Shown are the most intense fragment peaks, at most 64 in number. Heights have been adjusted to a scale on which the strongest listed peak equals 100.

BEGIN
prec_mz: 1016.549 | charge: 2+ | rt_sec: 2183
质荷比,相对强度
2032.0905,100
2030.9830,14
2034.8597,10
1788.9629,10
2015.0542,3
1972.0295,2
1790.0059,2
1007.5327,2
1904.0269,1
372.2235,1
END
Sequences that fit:
- KLNFNENPKEFVSIKPQ | low, 60%
Marked peaks:
m/z 2032.09: precursor
m/z 1788.96: b(15)
m/z 1007.53: precursor-H2O 2+
m/z 1904.03: y(16)
m/z 372.22: y(3)

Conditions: The analysed material came from Chryseobacterium nematophagum. Conditions of this sample: material: culture supernatant (secreted proteins); time: overnight culture; extract: TCA precipitation. Enzyme used for proteolysis: trypsin. Note that the instrument was timsTOF HT.